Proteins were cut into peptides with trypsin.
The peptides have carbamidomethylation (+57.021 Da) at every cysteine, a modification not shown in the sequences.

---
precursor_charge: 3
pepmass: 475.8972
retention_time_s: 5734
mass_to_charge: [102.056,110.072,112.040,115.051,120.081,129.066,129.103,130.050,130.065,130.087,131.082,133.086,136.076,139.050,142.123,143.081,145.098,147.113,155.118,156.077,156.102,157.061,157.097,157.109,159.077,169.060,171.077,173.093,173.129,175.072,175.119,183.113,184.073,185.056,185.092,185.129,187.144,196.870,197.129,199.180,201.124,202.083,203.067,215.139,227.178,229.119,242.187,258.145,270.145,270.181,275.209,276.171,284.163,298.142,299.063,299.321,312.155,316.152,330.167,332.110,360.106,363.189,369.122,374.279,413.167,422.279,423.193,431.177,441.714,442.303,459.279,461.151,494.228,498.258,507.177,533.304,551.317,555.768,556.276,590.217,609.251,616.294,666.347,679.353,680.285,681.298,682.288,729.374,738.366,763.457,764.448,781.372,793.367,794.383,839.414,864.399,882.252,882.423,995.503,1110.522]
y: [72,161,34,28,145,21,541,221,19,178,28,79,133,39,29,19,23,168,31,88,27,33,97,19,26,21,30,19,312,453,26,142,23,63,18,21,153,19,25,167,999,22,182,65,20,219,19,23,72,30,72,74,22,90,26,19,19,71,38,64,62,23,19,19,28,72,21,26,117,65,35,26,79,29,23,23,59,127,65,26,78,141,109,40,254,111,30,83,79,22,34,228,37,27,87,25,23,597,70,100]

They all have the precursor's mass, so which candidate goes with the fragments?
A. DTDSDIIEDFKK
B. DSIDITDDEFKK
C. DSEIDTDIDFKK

B

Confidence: near certain, 99%
Peak assignments:
  882.423 y7
  129.103 y1-H2O
  175.072 a2
  781.372 y6
  203.067 b2
  130.087 y1-NH3
  147.113 y1
  120.081 F immonium
  555.768 y9 2+
  441.714 y7 2+
  666.347 y5
  1110.522 y9
  298.142 b3-H2O
  102.056 E immonium
  422.279 y3
  275.209 y2
  316.152 b3
  995.503 y8
  332.110 internal TDD
  185.056 b2-H2O
  360.106 internal DDE
  551.317 y4
  330.167 internal DIT
  498.258 y8 2+
  413.167 b4-H2O
  461.151 internal TDDE
  431.177 b4
  864.399 y7-H2O
  533.304 y4-H2O
  507.177 internal DDEF
  312.155 internal DIT-H2O